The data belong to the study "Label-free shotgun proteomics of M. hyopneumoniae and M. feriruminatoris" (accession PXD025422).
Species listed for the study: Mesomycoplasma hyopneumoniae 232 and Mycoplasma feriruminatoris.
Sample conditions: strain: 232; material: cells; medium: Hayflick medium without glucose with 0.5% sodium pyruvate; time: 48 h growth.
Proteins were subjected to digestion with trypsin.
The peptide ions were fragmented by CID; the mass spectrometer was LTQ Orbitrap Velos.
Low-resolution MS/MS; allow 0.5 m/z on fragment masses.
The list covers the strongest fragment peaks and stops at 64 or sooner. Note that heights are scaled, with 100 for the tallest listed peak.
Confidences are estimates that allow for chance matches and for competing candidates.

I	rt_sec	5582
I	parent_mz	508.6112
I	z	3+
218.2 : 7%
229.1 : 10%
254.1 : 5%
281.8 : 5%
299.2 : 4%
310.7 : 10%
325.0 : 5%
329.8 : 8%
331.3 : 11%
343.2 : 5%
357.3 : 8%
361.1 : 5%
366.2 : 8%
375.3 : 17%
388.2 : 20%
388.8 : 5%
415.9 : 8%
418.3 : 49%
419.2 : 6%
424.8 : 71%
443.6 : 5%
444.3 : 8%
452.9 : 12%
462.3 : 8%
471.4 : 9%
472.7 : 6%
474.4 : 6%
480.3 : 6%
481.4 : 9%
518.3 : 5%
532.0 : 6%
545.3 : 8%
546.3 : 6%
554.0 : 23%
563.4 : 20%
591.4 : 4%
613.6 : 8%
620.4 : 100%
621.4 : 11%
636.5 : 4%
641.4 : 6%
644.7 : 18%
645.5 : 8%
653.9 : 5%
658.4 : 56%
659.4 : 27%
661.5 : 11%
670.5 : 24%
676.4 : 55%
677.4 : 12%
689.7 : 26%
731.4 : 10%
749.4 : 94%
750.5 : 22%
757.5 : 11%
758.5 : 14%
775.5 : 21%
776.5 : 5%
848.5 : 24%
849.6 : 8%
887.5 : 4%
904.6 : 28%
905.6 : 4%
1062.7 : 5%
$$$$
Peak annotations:
y2 +AK	218.2
y3 +L	331.3
y4 +S	418.3
y6 +MA	620.4
y6^2	310.7
y7 +E	749.4
y7^2	375.3
y8 +V	848.5
y8^2	424.8
y9^2 +I	481.4
y10 +T	1062.7
y10^2	532.0
y11^2 +Y	613.6
y12^2 +N	670.5
b3 +ALN	299.2
b4 +Y	462.3
b5 +T	563.4
b6 +I	676.4
b7 +V	775.5
b7^2	388.2
b8 +E	904.6
b8^2	452.9
b9^2 +M	518.3
b10^2 +A	554.0
b12^2 +SL	653.9
b13^2 +A	689.7
y5-H2O	471.4
y7-H2O	731.4
y7-H2O^2	366.2
y12-H2O^2	661.5
b6-H2O	658.4
b7-H2O	757.5
b8-NH3	887.5
y4+i	419.2
y6+i	621.4
b6+i	677.4
y7+i	750.5
b7+i	776.5
y8+i	849.6
b8+i	905.6
Possible sequences:
- ALNYTIVEMASLAK, 0.99
Modifications: none
Formula: C68H114N16O21S
Monoisotopic mass: 1522.8065 Da
Cleavages seen: 12 of 13
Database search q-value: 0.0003
Species: Mesomycoplasma hyopneumoniae
Observed mass: 1522.812 Da